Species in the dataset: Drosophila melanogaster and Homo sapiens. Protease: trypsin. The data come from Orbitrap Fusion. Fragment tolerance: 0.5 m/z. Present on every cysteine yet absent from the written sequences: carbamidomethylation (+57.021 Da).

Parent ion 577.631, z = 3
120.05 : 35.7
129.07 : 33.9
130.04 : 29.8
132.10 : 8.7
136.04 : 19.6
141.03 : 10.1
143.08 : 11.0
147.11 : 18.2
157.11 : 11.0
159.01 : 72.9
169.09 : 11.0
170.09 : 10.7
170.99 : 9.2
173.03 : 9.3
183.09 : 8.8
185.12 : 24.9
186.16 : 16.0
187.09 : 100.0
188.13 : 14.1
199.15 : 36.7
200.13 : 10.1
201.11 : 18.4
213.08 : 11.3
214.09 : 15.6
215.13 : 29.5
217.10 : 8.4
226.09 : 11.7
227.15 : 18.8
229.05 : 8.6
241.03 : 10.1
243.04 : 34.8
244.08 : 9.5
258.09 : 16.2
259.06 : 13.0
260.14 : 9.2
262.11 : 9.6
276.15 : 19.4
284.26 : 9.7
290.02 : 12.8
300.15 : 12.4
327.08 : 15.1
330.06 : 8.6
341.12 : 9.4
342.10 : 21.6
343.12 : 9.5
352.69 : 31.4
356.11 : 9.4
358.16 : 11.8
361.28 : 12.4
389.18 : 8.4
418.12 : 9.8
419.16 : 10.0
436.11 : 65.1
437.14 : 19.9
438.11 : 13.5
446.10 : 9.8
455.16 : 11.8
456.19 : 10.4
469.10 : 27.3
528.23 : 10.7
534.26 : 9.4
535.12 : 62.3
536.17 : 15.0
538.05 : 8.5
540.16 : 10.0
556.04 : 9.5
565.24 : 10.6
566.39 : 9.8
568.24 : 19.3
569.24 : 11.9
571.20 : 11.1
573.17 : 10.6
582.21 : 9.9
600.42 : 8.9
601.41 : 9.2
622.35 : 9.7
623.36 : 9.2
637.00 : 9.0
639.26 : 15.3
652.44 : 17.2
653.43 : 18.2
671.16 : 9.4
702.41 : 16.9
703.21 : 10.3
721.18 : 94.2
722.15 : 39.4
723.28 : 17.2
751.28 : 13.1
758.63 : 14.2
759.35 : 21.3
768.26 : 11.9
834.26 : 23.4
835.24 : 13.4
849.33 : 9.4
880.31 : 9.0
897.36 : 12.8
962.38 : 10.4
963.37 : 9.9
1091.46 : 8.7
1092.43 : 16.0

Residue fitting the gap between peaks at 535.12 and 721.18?
Taking the difference yields 186.06, in agreement with tryptophan (W), residue mass 186.08.

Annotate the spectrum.
y1-H2O: 129.07
y1: 147.11
imm. W: 159.01
a2: 199.15
b2: 227.15
y2: 276.15
b3: 341.12
y3: 436.11
y3 M+1: 437.14
b4: 469.10
y4: 535.12
y4 M+1: 536.17
b5: 568.24
y9++: 582.21
b6: 639.26
y5: 721.18
y5 M+1: 722.15
b7: 768.26
y6: 834.26
y6 M+1: 835.24
b8: 897.36
y8: 1092.43

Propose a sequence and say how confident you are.
LINQVAEEIWVCEK [99%]

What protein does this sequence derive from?
ATP-binding cassette sub-family F member 2 (Dmel\CG9281, Q9VXR5, Drosophila melanogaster), residues 565 to 578 (not unique: other genes encoding it, 1).

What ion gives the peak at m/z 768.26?
mz=768.26; ion=b7; description=the first 7 residues (LINQVAE), charge 1+